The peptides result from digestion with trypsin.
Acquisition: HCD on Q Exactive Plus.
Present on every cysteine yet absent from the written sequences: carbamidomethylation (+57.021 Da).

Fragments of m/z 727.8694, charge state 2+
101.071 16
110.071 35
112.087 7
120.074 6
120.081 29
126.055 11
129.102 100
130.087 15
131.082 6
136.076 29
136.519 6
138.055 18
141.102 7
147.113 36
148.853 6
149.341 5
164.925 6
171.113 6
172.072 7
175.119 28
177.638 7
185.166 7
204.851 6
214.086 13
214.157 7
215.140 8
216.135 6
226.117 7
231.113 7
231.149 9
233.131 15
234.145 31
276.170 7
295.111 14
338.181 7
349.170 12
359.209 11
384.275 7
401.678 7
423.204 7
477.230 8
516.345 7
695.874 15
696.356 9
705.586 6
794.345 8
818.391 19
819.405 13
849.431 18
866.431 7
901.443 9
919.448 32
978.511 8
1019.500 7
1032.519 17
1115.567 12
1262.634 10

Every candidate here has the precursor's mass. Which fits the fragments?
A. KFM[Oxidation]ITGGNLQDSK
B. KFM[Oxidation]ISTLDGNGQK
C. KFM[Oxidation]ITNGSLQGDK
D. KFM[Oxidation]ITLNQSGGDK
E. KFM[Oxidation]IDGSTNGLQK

Answer: A, KFM[Oxidation]ITGGNLQDSK. b and y ions with a match: 10 for A, 5 for B, 6 for C, 6 for D and 5 for E.

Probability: 99%
What each peak is: y1 147.11 | y2 234.15 | y3 349.17 | y4 477.23 | y8 818.39 | y9 919.45 | y10 1032.52 | b2 276.17 | b3 423.20 | b9 978.51 | y1-H2O 129.10 | y1-NH3 130.09 | y2-H2O 216.14 | y9-H2O 901.44 | y11-CH4SO 1115.57 | y12-CH4SO 1262.63 | b3-CH4SO 359.21 | precursor-CH4SO^2 695.87 | Q immonium 101.07 | F immonium 120.08